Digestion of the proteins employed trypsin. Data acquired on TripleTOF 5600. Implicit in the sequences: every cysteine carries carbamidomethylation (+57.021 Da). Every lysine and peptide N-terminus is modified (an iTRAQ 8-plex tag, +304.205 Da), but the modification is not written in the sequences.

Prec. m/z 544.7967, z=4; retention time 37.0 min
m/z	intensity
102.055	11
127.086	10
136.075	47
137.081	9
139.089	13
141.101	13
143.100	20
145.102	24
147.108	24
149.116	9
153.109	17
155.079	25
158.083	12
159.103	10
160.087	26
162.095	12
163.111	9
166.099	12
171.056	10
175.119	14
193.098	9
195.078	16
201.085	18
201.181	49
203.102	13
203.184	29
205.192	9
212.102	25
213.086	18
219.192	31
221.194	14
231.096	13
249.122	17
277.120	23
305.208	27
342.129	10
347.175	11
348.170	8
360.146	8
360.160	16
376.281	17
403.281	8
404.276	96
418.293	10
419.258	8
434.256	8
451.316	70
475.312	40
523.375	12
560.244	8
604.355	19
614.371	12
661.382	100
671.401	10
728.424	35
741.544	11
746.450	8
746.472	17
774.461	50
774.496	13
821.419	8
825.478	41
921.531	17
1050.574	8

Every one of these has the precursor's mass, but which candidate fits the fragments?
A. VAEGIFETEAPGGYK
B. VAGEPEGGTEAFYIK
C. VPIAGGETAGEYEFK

Answer: A, VAEGIFETEAPGGYK. Matched b and y ions: 12 for A, 4 for B and 2 for C.

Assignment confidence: 99%
Assigned peaks: 102.06 = imm. E; 127.09 = PG-CO internal; 136.08 = imm. Y; 155.08 = PG internal; 201.09 = AE internal; 203.10 = ET-CO internal; 212.10 = PGG internal; 213.09 = ET-H2O internal; 231.10 = ET internal; 249.12 = FE-CO internal; 277.12 = FE internal; 376.28 = a1; 404.28 = b1; 451.32 = y1; 475.31 = b2; 604.36 = b3; 614.37 = y2; 661.38 = b4; 671.40 = y3; 728.42 = y4; 746.47 = a5; 774.46 = b5; 825.48 = y5; 921.53 = b6; 1050.57 = b7